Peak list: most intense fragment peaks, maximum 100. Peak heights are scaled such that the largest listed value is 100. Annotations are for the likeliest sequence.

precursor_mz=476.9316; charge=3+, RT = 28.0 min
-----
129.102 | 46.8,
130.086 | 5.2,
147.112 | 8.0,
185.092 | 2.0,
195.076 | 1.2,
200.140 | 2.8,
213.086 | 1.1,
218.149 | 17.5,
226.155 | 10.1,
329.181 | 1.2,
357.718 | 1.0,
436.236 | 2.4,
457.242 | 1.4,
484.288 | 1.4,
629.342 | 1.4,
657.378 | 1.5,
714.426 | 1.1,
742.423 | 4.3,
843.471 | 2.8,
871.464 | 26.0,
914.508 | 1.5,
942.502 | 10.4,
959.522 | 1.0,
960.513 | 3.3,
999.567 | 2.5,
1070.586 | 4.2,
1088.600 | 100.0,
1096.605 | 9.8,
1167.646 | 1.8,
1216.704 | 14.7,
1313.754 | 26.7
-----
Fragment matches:
129.102: y_1-H2O
130.086: y_1-NH3
147.112: y_1
185.092: a_2
195.076: b_2-H2O
200.140: y_2-H2O
213.086: b_2
218.149: y_2
226.155: internal PK
329.181: y_3-H2O
629.342: internal PVREF
657.378: y_11++
742.423: internal PVREFL
1070.586: y_9-H2O
1088.600: y_9
1216.704: y_10
1313.754: y_11
Matches:
#1 DPKPVREFLEAK, fairly high
PTMs: none
Bond coverage: 5 of 11
Source protein: 5-methyltetrahydropteroyltriglutamate--homocysteine S-methyltransferase (SMACR_05345, A0A8S8ZWH3)
Location: 139-150
Neutral mass: 1427.773 Da

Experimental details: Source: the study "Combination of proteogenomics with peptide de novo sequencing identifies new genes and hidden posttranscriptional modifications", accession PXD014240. Origin (species): Sordaria macrospora. Conditions of this sample: strain: R19027 (wild type); genotype: wild type; genome: PRJNA391581; material: mycelium; time: 7 days; medium: BMM liquid medium; method: trypsin digestion, pH 8. Peptides were produced with trypsin as the protease.